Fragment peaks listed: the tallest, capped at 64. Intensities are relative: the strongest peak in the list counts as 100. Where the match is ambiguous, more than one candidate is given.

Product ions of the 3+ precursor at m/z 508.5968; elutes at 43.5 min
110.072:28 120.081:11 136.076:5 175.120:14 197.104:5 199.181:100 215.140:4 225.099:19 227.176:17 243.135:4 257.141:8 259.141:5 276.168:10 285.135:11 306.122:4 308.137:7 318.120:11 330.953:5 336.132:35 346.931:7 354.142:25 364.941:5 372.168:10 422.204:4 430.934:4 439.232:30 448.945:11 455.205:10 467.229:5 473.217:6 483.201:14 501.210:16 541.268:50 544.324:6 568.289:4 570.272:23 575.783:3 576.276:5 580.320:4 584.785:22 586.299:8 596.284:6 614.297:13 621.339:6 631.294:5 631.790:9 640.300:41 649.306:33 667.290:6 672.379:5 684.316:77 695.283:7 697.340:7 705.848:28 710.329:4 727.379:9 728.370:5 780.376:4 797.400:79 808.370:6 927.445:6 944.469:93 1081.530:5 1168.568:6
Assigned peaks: 175.120 (y1 +R), 276.168 (y2 +T), 439.232 (y3 +Y), 570.272 (y4 +M), 684.316 (y5 +N), 797.400 (y6 +I), 944.469 (y7 +F), 1081.530 (y8 +H), 541.268 (y8 2+), 1168.568 (y9 +S), 584.785 (y9 2+), 649.306 (y10 2+ +E), 705.848 (y11 2+ +I), 227.176 (b2 +LI), 727.379 (b6), 259.141 (y2-NH3), 422.204 (y3-NH3), 667.290 (y5-NH3), 780.376 (y6-NH3), 927.445 (y7-NH3), 575.783 (y9-H2O 2+), 576.276 (y9-NH3 2+), 640.300 (y10-H2O 2+), 697.340 (y11-NH3 2+), 199.181 (a2), 197.104 (internal SH-CO), 215.140 (internal IE-CO), 225.099 (internal SH), 243.135 (internal IE), 257.141 (internal HF-CO), 285.135 (internal HF), 336.132 (internal ESH-H2O), 354.142 (internal ESH), 372.168 (internal SHF), 467.229 (internal IESH), 501.210 (internal ESHF), 110.072 (imm. H), 120.081 (imm. F), 136.076 (imm. Y)
Candidates:
- LIESHFINMYTR - very strong
Calculated monoisotopic mass: 1522.7602 Da
Precursor error: +5.5 ppm
Matched intensity: 83%
Backbone bonds with an ion: 11 of 11
Protein: Cilia- and flagella-associated protein 47 (CFAP47, Q6ZTR5)
Position in protein: 1806-1817
Observed mass: 1522.769 Da
Order not fixed by the main ion series: none

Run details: The sample material stems from Homo sapiens. Peptides were fragmented with HCD.